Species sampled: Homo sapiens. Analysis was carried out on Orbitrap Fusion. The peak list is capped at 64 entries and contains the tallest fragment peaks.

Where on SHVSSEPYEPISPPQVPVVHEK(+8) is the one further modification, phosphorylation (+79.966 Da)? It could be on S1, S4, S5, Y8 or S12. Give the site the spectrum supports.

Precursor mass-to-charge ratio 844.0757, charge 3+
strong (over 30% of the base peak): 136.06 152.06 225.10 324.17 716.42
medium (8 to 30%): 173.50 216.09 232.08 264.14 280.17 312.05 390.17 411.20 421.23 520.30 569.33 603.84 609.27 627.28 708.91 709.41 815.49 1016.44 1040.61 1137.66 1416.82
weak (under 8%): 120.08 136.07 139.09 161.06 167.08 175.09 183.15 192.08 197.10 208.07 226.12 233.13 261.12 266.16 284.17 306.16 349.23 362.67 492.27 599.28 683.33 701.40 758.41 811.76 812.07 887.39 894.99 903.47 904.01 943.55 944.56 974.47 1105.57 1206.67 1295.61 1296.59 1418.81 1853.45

The modified site is S12, giving SHVSSEPYEPIS(ph)PPQVPVVHEK(+8). The signal assigned to b8 at 887.39 and b9 at 1016.44 is compatible with S12 and not with Y8. b6 at 627.28, b8 at 887.39 and b9 at 1016.44 will fit S12 but will not fit S5. b4 at 411.20, b6 at 627.28 and b9 at 1016.44 will fit S12 but will not fit S4.

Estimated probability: 99%
Fragment assignments:
- Imm-Y, 136.07
- a2, 197.10
- b2, 225.10
- internal PQ, 226.12
- internal PY-28, 233.13
- internal PY, 261.12
- y2-18, 266.16
- y2, 284.17
- b3-18, 306.16
- b3, 324.17
- b7(2+), 362.67
- internal EPY, 390.17
- b4, 411.20
- y3, 421.23
- y4, 520.30
- y10(2+), 569.33
- a6, 599.28
- y11-98(2+), 603.84
- b6-18, 609.27
- b6, 627.28
- y13-98(2+), 708.91
- y13-98(2+)+i, 709.41
- y6, 716.42
- y7, 815.49
- b8, 887.39
- y8, 943.55
- y8+i, 944.56
- b9, 1016.44
- y9, 1040.61
- y10, 1137.66
- y11-98, 1206.67
- b12-98, 1295.61
- b12-98+i, 1296.59
- y13-98, 1416.82